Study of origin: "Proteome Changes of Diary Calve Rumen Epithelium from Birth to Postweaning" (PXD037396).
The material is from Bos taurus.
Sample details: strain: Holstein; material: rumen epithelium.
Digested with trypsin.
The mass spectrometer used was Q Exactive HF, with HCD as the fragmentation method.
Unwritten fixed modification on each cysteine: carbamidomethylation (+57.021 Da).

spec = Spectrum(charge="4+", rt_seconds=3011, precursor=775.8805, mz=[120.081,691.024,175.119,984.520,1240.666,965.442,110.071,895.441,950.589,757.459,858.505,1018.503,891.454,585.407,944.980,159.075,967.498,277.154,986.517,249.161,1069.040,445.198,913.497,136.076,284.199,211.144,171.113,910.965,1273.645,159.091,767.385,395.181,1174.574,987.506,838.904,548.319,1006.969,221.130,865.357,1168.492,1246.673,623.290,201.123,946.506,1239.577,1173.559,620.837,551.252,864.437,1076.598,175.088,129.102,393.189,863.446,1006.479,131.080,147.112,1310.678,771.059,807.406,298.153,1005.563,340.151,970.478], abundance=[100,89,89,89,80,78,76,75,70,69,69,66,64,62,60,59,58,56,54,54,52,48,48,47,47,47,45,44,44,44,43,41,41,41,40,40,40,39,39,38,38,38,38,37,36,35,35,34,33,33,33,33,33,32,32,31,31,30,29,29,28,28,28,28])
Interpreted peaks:
mz,ion
110.071,imm. H
120.081,imm. F
131.080,a(2)
159.075,b(2)
175.119,y(1)
393.189,int PGHT
551.252,b(6)
585.407,y(5)
757.459,y(7)
838.904,y(15)++
858.505,y(8)
863.446,y(16)-CH4SO++
865.357,b(9)
895.441,y(16)++
944.980,y(17)++
986.517,y(18)-CH4SO++
1005.563,y(9)
1018.503,y(18)++
1069.040,y(19)++
1076.598,y(10)
1246.673,y(12)-CH4SO
1310.678,y(12)
Best match: ASPGHTPGCVTFVLNDHSM(ox)AFTGDALLIR
Confidence in the match: 0.99
Chemical formula: C135H210N38O42S2
Calculated mass: 3099.4906 Da
Precursor error: +0.7 ppm
Explained intensity: 38%
Bond coverage: 15 of 28
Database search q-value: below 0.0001
Order taken from the database: A1-S2, P3-T6, P7-C9, N15-H17, S18-M19, G23-D24, A25-I28
Further peaks fit a co-eluting peptide: WAHLDIAGVMTNKDEVPYLR (3+), giving b(3) 395.181, y(4) 548.319, b(5) 623.290, b(8) 864.437, y(7) 891.454